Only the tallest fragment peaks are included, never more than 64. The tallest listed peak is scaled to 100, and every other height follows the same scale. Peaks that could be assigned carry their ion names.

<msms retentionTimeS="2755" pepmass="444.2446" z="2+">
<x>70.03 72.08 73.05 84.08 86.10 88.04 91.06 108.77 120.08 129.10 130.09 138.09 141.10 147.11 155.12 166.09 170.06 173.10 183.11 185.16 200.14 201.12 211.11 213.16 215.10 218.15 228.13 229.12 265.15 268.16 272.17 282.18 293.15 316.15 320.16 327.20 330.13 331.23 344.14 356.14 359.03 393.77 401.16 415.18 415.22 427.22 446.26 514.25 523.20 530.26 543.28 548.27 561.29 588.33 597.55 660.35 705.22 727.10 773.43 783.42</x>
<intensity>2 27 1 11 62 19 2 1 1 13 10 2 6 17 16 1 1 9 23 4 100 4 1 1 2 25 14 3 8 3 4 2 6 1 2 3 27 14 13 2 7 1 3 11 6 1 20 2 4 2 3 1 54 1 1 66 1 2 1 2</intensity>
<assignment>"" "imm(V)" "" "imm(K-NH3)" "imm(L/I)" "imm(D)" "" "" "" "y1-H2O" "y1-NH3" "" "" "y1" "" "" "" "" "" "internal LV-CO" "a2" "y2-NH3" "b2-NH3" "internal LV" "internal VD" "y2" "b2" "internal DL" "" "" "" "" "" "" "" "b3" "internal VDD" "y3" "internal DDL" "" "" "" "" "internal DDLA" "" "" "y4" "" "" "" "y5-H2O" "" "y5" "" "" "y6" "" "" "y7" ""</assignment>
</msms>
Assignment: NLVDDLAK
P(correct): 99%
Modified residues: none; Error: -1.5 ppm; Intensity explained: 81%; Bond coverage: 7 of 7; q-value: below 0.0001; Source protein: LTD domain-containing protein (A0A5K4FFR4)

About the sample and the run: The sample material stems from Schistosoma mansoni. Experimental condition: material: esophageal fragment of adult worm; time: adult, 45 days after mouse infection. The proteins had been digested by trypsin. Instrument of acquisition: Q Exactive HF.